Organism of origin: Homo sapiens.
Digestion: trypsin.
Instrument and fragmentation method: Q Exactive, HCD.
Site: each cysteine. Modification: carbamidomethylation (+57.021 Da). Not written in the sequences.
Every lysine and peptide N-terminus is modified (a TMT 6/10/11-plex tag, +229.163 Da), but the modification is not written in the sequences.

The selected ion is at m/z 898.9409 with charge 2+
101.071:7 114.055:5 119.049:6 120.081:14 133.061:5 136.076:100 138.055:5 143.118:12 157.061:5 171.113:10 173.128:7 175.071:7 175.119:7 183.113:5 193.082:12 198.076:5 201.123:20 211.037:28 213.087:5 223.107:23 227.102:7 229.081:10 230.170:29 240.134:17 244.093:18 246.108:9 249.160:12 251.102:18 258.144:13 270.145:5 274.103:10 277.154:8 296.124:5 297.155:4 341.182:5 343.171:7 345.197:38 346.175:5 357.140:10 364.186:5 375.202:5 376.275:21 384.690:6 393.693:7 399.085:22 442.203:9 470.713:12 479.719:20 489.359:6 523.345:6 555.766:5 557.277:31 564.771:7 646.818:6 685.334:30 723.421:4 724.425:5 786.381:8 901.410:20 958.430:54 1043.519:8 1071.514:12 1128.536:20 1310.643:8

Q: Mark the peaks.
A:
y2 193.082
b1 345.197
b3 557.277
b4 685.334
b5 786.381
b6 901.410
b7 958.430
b8 1071.514
b9 1128.536
y2-H2O 175.071
b11-H2O 1310.643
a8 1043.519
internal-GLS-H2O 240.134
internal-GLS 258.144
internal-TDG 274.103
internal-LSY-H2O 346.175
internal-LSY 364.186
imm Q 101.071
imm Y 136.076
tag ion 230.170

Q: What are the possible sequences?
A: DPDQTDGLGLSYLSS
Conf.: firm

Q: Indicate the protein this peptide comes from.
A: Gelsolin (GSN, P06396), residues 398 to 412.